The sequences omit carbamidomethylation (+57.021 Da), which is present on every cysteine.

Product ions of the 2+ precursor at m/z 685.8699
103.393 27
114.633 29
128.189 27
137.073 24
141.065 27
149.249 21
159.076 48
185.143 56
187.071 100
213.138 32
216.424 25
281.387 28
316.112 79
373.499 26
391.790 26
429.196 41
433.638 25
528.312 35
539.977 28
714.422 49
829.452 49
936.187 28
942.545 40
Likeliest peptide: DAELLDSRPNIK, probability 0.90
Monoisotopic mass: 1369.7201 Da | Precursor mass error: +3.7 ppm | Intensity explained: 51% | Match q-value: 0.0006 | Residues the ladder does not order: D1-A2, S7-K12
Labelled peaks: 714.422 y6, 829.452 y7, 942.545 y8, 528.312 y9++, 187.071 b2, 316.112 b3, 429.196 b4, 159.076 a2

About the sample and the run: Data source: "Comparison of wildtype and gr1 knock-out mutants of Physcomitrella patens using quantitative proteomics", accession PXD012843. The material is from Physcomitrium patens. Sample details: material: protonema; treatment: low light; mixed genotypes: wild type background (plastid roGFP2 sensor line) and gr1 knockout. The digest was prepared with trypsin. Which instrument and fragmentation? Q Exactive and HCD.